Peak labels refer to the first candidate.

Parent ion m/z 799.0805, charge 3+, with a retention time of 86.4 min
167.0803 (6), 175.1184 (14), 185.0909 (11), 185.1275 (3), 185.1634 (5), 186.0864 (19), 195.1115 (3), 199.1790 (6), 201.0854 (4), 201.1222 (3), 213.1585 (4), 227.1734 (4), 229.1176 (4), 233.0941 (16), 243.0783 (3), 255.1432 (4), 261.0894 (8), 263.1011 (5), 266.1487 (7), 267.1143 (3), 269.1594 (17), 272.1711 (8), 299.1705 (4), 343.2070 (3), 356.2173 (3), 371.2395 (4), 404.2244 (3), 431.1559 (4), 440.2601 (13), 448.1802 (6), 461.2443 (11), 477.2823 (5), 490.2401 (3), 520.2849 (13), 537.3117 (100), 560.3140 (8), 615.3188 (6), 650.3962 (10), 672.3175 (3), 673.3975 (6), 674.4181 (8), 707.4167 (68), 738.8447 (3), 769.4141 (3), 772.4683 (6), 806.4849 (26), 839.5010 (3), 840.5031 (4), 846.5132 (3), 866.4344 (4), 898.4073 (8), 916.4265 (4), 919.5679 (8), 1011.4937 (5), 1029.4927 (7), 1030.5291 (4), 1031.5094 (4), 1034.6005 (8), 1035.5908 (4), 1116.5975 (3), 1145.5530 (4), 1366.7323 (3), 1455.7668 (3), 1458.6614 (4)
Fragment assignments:
- 537.3117: y5
- 707.4167: y7
- 806.4849: y8
- 186.0864: int(AN)
- 269.1594: y5^2+
- 233.0941: a2
- 175.1184: y1
- 440.2601: y4
- 520.2849: y5-17
- 650.3962: y6
- 272.1711: y2
- 898.4073: b8-18
- 261.0894: b2
- 919.5679: y9
- 1034.6005: y10
- 1029.4927: b9
- 266.1487: int(PPA)
- 199.1790: int(LL-28)
- 448.1802: int(GQFD)
- 1011.4937: b9-18
- 263.1011: int(FD)
- 185.1634: int(LV-28)
- 255.1432: y2-17
- 229.1176: int(DL)
- 299.1705: int(LGQ)
- 1458.6614: b13-18
- 213.1585: int(LV)
- 227.1734: int(LL)
- 243.0783: b2-18
- 195.1115: int(PP)
- 1366.7323: y13
- 738.8447: b13^2+
- 672.3175: b12-18^2+
- 201.1222: int(DL-28)
- 343.2070: y3
ID: EMANDNKLLGQFDLVGIPPAPR [99%]
Mods: none; Calculated monoisotopic mass: 2394.2366 Da; Matched intensity: 75%; Bond coverage: 12 of 21; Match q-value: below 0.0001; Source protein: Chaperone protein DnaK (dnaK, A0A0K2GDF1); Observed mass: 2394.220 Da; Residues the ladder does not order: E1-M2, A3-L9, G10-F12

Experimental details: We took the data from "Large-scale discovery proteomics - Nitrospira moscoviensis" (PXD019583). Sampled organism(s): Nitrospira moscoviensis. Conditions of this sample: run type: fraction series; strain: M-1; genome: NZ_CP011801.1; material: cells; medium: NOB mineral salts medium with nitrite; setting: membrane bioreactor, steady state; extract: soluble protein fraction, high pH reversed-phase fractionated; fraction: high pH fraction 6. Peptides were generated by digestion with trypsin. Instrument used: Q Exactive.